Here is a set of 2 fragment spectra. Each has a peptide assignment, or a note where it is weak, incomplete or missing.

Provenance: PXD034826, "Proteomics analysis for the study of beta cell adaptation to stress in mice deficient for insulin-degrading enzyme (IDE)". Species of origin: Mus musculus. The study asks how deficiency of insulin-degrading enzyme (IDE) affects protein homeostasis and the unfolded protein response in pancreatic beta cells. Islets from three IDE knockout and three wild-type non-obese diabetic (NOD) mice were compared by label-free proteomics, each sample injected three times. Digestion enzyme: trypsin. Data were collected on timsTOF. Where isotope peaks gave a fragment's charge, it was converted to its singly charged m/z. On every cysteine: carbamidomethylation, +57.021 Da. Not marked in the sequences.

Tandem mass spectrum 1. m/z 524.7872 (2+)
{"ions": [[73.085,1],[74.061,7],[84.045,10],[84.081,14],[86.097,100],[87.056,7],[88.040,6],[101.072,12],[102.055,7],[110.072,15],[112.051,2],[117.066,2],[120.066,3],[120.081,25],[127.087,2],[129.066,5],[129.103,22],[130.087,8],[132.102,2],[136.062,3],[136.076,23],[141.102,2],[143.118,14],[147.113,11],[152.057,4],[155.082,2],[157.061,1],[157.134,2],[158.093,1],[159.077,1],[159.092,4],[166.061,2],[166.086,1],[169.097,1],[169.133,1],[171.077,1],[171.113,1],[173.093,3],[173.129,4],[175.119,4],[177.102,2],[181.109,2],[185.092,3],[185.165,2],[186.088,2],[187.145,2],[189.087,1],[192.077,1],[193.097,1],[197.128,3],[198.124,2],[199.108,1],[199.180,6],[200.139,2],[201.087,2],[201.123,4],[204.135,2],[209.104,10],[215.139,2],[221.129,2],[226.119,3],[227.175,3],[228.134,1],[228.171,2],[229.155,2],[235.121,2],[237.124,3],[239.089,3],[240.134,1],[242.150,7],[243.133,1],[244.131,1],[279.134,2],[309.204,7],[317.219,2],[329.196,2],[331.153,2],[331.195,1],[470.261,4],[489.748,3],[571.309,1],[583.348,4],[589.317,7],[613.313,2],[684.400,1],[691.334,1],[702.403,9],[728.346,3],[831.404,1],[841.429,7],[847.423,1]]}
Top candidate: no confident match

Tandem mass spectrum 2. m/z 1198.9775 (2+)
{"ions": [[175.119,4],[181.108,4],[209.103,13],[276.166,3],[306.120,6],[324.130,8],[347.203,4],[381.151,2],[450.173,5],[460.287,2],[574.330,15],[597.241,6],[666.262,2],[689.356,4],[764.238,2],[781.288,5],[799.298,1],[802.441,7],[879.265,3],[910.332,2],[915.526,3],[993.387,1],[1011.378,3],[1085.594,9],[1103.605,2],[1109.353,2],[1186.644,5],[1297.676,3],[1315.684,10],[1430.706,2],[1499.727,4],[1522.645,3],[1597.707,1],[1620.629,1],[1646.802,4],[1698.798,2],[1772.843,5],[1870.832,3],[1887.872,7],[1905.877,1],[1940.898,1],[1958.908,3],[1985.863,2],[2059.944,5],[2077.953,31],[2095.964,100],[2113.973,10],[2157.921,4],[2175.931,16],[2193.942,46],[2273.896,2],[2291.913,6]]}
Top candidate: none found